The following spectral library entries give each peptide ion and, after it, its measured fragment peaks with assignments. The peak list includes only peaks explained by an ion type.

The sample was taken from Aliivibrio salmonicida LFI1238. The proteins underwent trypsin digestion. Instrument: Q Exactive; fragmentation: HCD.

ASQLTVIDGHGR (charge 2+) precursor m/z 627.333
101.071	100	Q immonium
110.072	70	H immonium
131.082	7	a2
141.066	8	b2-H2O
158.092	4	y1-NH3
159.076	10	b2
175.119	10	y1
214.155	8	int QL-CO
216.098	11	int SQ
232.140	10	y2
242.149	4	int QL
269.124	26	b3-H2O
287.135	20	b3
369.200	5	y3
400.219	5	b4
426.220	45	y4
483.254	6	b5-H2O
484.271	3	y9^2
539.294	4	y10-H2O^2
541.247	20	y5
582.324	3	b6-H2O
654.331	31	y6
753.399	22	y7
854.447	41	y8
967.532	11	y9
Est. probability: 99%

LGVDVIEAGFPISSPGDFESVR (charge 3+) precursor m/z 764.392
171.113	15	b2
175.119	20	y1
242.186	12	a3
270.108	13	int PGD
272.124	19	int GVD
280.165	27	int PIS-H2O
298.176	16	int PIS
361.219	18	y3
371.192	20	int GVDV
385.208	25	b4
453.719	43	y8^2
456.282	12	a5
484.277	23	b5
490.263	11	y4
637.330	46	y5
752.358	12	y6
809.377	32	y7
854.463	18	b9
906.431	100	y8
993.463	27	y9
1001.529	22	b10
1080.495	79	y10
1290.632	17	y12
Est. probability: 99%

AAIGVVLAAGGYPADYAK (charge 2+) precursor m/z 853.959
129.102	18	y1-H2O
136.076	24	Y immonium
147.113	11	y1
169.097	7	int PA
171.113	8	int IG
218.150	14	y2
242.150	16	int AIG
256.165	27	b3
270.181	11	int IGV
284.124	42	int PAD
284.196	7	int VLA
313.187	40	b4
341.218	18	int AIGV
355.234	7	int VLAA
369.249	10	int IGVV
381.213	29	y3
384.260	30	a5
412.255	48	b5
447.187	15	int YPAD
483.329	14	a6
496.240	16	y4
511.324	39	b6
518.224	15	int PADYA
624.407	9	b7
646.319	7	y6-H2O
664.329	100	y6
827.391	12	y7
884.414	18	y8
941.435	56	y9
1012.473	42	y10
1083.510	42	y11
1196.595	29	y12
1295.663	19	y13
Est. probability: 99%

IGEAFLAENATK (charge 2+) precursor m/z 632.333
102.055	45	E immonium
120.081	53	F immonium
129.102	22	y1-H2O
130.086	12	y1-NH3
143.118	19	a2
147.113	24	y1
157.134	6	int LA-CO
159.076	6	int GE-CO
171.113	100	b2
173.092	11	int AT
183.076	7	int EA-H2O
185.128	7	int LA
186.087	5	int NA
187.071	34	int GE
191.118	13	int AF-CO
201.087	38	int EA
219.113	15	int AF
233.165	13	int FL-CO
248.160	20	y2
258.108	79	int GEA
261.159	11	int FL
272.160	9	a3
300.155	48	b3
315.129	10	int AEN
319.197	11	y3
332.197	12	int AFL
343.197	6	a4
348.156	7	int EAF
371.192	19	b4
386.167	7	int AENA
405.177	16	int GEAF
415.232	6	y4-H2O
416.215	7	y4-NH3
433.240	26	y4
490.266	12	a5
518.261	7	b5
544.274	6	y5-H2O
562.283	25	y5
746.403	57	y7
893.472	37	y8
964.509	21	y9
1150.573	14	y11
Est. probability: 99%